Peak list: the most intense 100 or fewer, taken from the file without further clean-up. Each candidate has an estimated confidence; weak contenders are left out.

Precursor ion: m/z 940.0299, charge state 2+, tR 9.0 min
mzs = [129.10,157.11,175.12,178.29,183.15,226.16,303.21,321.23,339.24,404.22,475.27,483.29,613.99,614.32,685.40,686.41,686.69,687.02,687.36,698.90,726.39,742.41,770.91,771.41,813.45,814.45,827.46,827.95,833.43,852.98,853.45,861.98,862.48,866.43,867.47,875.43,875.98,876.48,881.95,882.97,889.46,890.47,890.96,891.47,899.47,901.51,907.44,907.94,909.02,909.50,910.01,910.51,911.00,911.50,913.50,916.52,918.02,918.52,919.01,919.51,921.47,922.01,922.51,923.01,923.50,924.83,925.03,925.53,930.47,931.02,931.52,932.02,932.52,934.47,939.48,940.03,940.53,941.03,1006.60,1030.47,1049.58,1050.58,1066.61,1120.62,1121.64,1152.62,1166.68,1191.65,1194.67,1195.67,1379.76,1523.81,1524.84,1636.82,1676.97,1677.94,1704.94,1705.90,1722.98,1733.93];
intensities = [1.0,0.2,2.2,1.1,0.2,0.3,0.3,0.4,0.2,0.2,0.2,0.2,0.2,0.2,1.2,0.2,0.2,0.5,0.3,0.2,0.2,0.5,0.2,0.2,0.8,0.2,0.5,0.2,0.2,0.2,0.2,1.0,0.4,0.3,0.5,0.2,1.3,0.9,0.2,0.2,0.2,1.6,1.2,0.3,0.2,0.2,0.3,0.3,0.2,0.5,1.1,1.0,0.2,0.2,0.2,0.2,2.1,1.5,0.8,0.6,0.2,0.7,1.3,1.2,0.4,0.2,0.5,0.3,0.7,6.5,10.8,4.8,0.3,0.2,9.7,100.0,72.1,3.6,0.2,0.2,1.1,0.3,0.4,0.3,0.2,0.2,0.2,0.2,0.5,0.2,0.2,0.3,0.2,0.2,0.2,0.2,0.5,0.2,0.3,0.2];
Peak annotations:
- 157.11: y1-H2O
- 175.12: y1
- 226.16: b2
- 321.23: b3-H2O
- 339.24: b3
- 404.22: y3
- 475.27: y4
- 483.29: b5
- 685.40: y6
- 686.41: y6 isotope
- 698.90: y13 2+
- 742.41: b8
- 770.91: y15 2+
- 771.41: y15 2+ isotope
- 813.45: b9
- 814.45: b9 isotope
- 827.46: y16 2+
- 852.98: b17 2+
- 867.47: y17-NH3 2+
- 875.98: y17 2+
- 876.48: y17 2+ isotope
- 931.02: p-H2O 2+
- 931.52: p-NH3 2+
- 932.02: p-NH3 2+ isotope
- 932.52: p-NH3 2+ 2nd isotope
- 940.03: p 2+
- 940.53: p 2+ isotope
- 941.03: p 2+ 2nd isotope
- 1049.58: y9-NH3
- 1050.58: y9-NH3 isotope
- 1066.61: y9
- 1120.62: y10-NH3
- 1191.65: y11-NH3
- 1194.67: b12
- 1195.67: b12 isotope
- 1379.76: y13-NH3
- 1523.81: y15-NH3
- 1704.94: b17
- 1733.93: y17-NH3
Leading candidate: KPLGSSTAAPQRPIATQR
Reliability: high, 99%
Formula: C80H139N27O25 | Precursor mass error: +0.9 ppm | Matched intensity: 85% | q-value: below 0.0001 | Protein: Microtubule-associated protein RP/EB family member 1 (Mapre1, Q61166) | Location: 151-168 | Protein's organism: Mus musculus | Residues the ladder does not order: G4-S5, S6-A8, P10-R12, P13-I14, T16-Q17

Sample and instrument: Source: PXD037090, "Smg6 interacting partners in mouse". The sample analysed here came from Mus musculus. Conditions of this sample: material: chromatoid body from testis; genotype: control (Smg6 floxed, Ngn3-Cre negative); extract: DDX4 immunoprecipitation (chromatoid body isolation). Protease for the digest: trypsin. Instrument used: LTQ Orbitrap Elite. Fragmentation used: HCD.